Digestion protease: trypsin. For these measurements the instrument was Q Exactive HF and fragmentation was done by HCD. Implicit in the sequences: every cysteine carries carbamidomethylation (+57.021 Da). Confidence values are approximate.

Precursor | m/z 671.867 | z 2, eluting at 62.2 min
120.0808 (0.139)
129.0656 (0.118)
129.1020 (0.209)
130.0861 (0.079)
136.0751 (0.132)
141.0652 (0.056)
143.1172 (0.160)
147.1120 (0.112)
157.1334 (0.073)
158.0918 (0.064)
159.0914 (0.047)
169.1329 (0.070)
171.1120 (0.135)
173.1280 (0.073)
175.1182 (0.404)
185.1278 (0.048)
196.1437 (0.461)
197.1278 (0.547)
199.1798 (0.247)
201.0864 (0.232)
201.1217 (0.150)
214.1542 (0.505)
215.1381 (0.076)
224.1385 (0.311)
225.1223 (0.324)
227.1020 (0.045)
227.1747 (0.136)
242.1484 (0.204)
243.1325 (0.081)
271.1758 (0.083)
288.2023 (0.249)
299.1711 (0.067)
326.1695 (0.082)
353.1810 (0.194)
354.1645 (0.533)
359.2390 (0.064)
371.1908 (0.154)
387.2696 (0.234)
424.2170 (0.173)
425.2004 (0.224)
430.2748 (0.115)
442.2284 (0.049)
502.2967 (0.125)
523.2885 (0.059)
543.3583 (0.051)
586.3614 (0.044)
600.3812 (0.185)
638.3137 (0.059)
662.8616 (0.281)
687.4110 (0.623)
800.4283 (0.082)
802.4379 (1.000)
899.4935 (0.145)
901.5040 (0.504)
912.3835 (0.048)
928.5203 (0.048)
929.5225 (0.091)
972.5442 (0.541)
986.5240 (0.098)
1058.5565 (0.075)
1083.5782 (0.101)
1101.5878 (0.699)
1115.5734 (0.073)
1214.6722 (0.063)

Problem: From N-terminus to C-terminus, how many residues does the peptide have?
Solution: Length: 13 residues.

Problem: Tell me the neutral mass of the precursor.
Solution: Neutral mass: 1341.719 Da; formula: (m/z − 1.00728) × 2.

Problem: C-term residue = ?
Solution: R = arginine.

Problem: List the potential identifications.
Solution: QLEAVDSGLAALR (99%)

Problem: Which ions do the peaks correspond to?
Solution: 143.1172 (int(AV-28)); 157.1334 (int(LA-28)); 158.0918 (y1-17); 171.1120 (int(AV)); 175.1182 (y1); 185.1278 (int(LA)); 201.0864 (int(EA)); 214.1542 (a2); 215.1381 (int(LE-28)); 224.1385 (b2-18); 225.1223 (b2-17); 242.1484 (b2); 243.1325 (int(LE)); 271.1758 (y2-17); 288.2023 (y2); 353.1810 (b3-18); 354.1645 (b3-17); 359.2390 (y3); 371.1908 (b3); 424.2170 (b4-18); 425.2004 (b4-17); 430.2748 (y4); 442.2284 (b4); 523.2885 (b5-18); 543.3583 (y5); 600.3812 (y6); 638.3137 (b6-18); 662.8616 (parent-18(2+)); 687.4110 (y7); 802.4379 (y8); 901.5040 (y9); 972.5442 (y10); 1083.5782 (y11-18); 1101.5878 (y11); 1214.6722 (y12)

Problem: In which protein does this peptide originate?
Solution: Structural maintenance of chromosomes protein 5 (Smc5, Q8CG46), residues 665 to 677.

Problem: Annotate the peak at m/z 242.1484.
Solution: At m/z 242.1484 the ion is b2, which denotes the first 2 residues (QL), charge 1+.

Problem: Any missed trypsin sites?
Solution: The peptide contains none.

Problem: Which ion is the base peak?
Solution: mz=802.4379; ion=y8; description=the last 8 residues (DSGLAALR), charge 1+